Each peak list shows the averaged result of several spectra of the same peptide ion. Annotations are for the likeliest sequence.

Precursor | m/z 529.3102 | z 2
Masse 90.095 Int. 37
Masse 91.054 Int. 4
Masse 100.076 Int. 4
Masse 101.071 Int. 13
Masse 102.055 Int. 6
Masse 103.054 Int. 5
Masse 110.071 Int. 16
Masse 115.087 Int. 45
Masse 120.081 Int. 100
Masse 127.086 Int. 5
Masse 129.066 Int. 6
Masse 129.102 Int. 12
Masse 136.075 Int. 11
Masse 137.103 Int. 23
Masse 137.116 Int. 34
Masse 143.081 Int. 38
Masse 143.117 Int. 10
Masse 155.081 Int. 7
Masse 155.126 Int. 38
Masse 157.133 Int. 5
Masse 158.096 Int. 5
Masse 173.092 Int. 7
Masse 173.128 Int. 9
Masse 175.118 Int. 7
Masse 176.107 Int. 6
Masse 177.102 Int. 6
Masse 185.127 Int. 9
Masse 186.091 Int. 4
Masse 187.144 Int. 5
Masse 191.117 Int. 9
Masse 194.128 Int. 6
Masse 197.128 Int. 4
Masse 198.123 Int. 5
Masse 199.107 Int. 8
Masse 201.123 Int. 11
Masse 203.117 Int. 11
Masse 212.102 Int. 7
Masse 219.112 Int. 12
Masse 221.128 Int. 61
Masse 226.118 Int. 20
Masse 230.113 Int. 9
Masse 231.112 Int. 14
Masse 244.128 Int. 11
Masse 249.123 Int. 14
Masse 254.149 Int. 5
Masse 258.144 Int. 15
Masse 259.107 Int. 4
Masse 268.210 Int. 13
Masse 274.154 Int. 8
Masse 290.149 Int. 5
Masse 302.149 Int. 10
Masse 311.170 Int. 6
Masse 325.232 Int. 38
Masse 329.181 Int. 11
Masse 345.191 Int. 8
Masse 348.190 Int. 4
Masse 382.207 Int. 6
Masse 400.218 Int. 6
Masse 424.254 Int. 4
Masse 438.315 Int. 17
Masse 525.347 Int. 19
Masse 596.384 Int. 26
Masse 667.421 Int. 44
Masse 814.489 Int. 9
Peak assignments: 155.126 -> y1 +K(+8.01), 268.210 -> y2 +L, 325.232 -> y3 +G, 438.315 -> y4 +L, 525.347 -> y5 +S, 596.384 -> y6 +A, 667.421 -> y7 +A, 814.489 -> y8 +F, 143.081 -> b2 +AA, 244.128 -> b3 +T, 137.116 -> y1-H2O, 226.118 -> b3-H2O, 115.087 -> a2, 155.081 -> internal AT-H2O, 173.092 -> internal AT, 173.128 -> internal SL-CO, 191.117 -> internal FA-CO, 201.123 -> internal SL, 212.102 -> internal AAS-H2O, 219.112 -> internal FA, 221.128 -> internal TF-CO, 230.113 -> internal AAS, 231.112 -> internal TF-H2O, 249.123 -> internal TF, 258.144 -> internal SLG, 290.149 -> internal FAA, 329.181 -> internal ASLG, 120.081 -> immonium F
Top hit: AATFAASLGLK(+8.01), probability 0.99
Mods: a heavy SILAC label on K11; Matched intensity: 69%; Bonds covered: 9 of 10; Protein match: Pyridoxine 5'-phosphate synthase (pdxJ, P0A794); Protein positions: 178-188; Protein's organism: Escherichia coli

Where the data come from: Species sampled: Escherichia coli. The fragments were produced by HCD.